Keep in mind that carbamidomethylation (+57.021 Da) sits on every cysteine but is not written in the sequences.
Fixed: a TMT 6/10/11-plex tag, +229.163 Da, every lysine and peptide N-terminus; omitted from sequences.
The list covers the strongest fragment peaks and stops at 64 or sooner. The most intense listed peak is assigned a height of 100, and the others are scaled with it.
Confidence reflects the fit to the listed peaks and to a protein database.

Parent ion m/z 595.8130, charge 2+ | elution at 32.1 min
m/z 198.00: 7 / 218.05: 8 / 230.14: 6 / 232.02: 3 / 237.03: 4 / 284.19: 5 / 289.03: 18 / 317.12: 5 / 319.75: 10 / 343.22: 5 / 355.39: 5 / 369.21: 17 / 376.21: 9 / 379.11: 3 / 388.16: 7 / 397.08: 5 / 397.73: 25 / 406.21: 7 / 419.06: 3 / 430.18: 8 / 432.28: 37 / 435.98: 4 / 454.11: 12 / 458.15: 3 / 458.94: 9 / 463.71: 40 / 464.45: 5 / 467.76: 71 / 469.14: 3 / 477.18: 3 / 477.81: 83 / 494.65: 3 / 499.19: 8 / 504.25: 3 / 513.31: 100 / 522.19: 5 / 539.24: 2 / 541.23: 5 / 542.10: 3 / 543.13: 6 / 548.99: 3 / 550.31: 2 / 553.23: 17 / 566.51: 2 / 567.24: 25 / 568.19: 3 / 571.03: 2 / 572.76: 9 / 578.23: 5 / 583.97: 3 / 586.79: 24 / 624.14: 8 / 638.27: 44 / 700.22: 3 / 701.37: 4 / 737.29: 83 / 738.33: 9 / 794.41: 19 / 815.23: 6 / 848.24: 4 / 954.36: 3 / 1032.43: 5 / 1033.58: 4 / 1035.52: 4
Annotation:
- 237.03: y2
- 397.08: y3
- 454.11: y4
- 553.23: y5
- 624.14: y6
- 848.24: y8
- 343.22: b1
- 430.18: b2
- 567.24: b3
- 638.27: b4
- 319.75: b4++
- 737.29: b5
- 369.21: b5++
- 794.41: b6
- 397.73: b6++
- 954.36: b7
- 477.81: b7++
- 513.31: b8++
- 379.11: y3-H2O
- 539.24: a3
- 586.79: parent-H2O++
- 568.19: b3 isotope
- 738.33: b5 isotope
Proposed sequence: LSHAVGCAF [99%]
Intensity explained: 60%
Bonds covered: 8 of 8
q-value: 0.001
Measured neutral mass: 1189.611 Da
Peptide ends: one end was not made by the enzyme

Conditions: The specimen is from Homo sapiens. Protein digestion was performed with trypsin. Acquired with CID fragmentation. Fragments were measured at unit resolution, so match them within 0.5 m/z.